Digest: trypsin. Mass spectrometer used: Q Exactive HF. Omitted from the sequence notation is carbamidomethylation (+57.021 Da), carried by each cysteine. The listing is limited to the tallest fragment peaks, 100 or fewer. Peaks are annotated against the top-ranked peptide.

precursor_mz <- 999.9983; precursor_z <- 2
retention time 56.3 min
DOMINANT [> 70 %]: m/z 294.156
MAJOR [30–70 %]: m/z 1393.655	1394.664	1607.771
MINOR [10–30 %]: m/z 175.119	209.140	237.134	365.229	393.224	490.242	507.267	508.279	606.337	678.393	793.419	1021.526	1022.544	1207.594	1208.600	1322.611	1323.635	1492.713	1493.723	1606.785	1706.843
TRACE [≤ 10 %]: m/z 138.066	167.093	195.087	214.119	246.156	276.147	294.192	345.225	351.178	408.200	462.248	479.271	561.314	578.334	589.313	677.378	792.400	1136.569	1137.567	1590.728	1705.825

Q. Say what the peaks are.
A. internal GH-CO = 167.093 | y(1) = 175.119 | internal GH = 195.087 | internal HV-CO = 209.140 | internal VN = 214.119 | internal HV = 237.134 | y(2) = 246.156 | b(3)-H2O = 276.147 | b(3) = 294.156 | y(3) = 345.225 | internal HVN = 351.178 | a(4) = 365.229 | b(4) = 393.224 | internal GHVN = 408.200 | a(5) = 479.271 | b(5)-NH3 = 490.242 | b(5) = 507.267 | b(6)-NH3 = 589.313 | b(6) = 606.337 | b(7) = 677.378 | y(6) = 678.393 | b(8) = 792.400 | y(7) = 793.419 | y(9) = 1021.526 | y(10) = 1136.569 | y(10) M+1 = 1137.567 | y(11) = 1207.594 | y(11) M+1 = 1208.600 | y(12) = 1322.611 | y(13) = 1393.655 | y(14) = 1492.713 | y(15) = 1606.785 | y(16) = 1705.825

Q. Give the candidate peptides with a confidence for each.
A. VGHVNVADADLDDAVYVAR - confident

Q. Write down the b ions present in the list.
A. b3, b4, b5, b6, b7 and b8.

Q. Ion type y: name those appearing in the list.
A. y1, y2, y3, y6, y7, y9, y10, y11, y12, y13, y14, y15 and y16.